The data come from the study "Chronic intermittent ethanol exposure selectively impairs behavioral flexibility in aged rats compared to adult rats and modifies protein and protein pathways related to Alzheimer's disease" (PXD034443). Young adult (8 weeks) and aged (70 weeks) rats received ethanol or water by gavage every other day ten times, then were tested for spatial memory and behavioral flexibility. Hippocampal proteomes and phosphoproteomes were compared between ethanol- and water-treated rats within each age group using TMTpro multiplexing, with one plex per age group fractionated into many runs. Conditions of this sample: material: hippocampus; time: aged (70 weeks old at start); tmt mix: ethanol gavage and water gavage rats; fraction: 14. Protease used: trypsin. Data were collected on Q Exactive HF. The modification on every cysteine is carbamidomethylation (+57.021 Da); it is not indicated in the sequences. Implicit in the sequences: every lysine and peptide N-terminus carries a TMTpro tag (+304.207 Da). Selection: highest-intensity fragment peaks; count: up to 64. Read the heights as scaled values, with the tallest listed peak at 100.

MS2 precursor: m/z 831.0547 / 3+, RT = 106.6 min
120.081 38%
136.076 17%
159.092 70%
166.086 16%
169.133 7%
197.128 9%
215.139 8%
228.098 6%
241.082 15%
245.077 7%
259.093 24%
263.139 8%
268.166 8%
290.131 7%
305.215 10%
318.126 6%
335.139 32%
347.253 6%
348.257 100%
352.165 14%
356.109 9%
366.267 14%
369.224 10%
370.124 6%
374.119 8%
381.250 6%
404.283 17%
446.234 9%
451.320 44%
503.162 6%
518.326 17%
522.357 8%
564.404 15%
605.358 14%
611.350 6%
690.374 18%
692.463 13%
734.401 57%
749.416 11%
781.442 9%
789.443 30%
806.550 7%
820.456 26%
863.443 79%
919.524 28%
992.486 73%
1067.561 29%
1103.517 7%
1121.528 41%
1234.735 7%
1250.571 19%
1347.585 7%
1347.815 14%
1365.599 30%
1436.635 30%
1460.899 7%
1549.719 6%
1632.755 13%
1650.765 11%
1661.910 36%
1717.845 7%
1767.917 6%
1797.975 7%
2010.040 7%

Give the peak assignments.
166.086 y1; 352.165 y2; 404.283 b1; 518.326 b2; 605.358 b3; 734.401 b4; 863.443 b5; 992.486 b6; 1121.528 b7; 1250.571 b8; 1365.599 b9; 1436.635 b10; 1549.719 b11; 1650.765 b12; 1103.517 b7-18; 1347.585 b9-18; 1632.755 b12-18; 197.128 int LT-18; 215.139 int LT; 241.082 int EE-18; 245.077 int ED; 259.093 int EE; 290.131 int MW-28; 318.126 int MW; 356.109 int EED-18; 374.119 int EED; 503.162 int EEED; 120.081 imm(F); 159.092 imm(W); 305.215 cleaved tag

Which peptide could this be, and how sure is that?
* VNSEEEEEDALTLSSAMWF (prob. 0.99)

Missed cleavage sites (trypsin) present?
Zero.